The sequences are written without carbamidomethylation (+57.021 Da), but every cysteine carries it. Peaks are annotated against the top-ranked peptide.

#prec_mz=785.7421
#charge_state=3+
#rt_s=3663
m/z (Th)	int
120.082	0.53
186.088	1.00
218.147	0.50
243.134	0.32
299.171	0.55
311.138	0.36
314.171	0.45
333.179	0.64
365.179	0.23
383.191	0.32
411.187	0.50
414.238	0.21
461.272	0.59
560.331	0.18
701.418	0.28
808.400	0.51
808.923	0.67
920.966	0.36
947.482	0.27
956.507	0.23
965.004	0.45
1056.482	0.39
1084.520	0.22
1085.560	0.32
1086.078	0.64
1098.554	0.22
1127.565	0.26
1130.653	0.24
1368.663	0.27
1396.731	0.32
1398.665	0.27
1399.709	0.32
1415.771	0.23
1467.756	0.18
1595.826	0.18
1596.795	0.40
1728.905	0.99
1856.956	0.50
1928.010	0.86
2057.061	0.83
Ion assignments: y2 +AK 218.147; y3 +D 333.179; y4 +K 461.272; y5 +V 560.331; y13 1415.771; y16 +IAE 1728.905; y17 +Q 1856.956; y18 +A 1928.010; y19 +E 2057.061; y20++ +L 1085.560; b2 +AN 186.088; b3 +L 299.171; b4-NH3 411.187; internal LE 243.134; internal LEA 314.171
Best match: ANLEAQIAEAEERGELAVKDAK [high]
Formula: C99H167N29O37
Precursor error: -1.4 ppm
Explained intensity: 50%
Bond coverage: 10 of 21
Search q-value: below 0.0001
Neutral mass: 2354.204 Da
Order not shown by the fragments: A1-N2, I7-E9, A10-A17, A21-K22

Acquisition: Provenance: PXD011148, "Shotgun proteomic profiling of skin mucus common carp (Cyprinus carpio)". Source organism: Cyprinus carpio. Recorded for this sample: material: skin mucus; treatment: non-exposed control; group: non-exposed control. enzyme=trypsin. Recorded on TripleTOF 5600.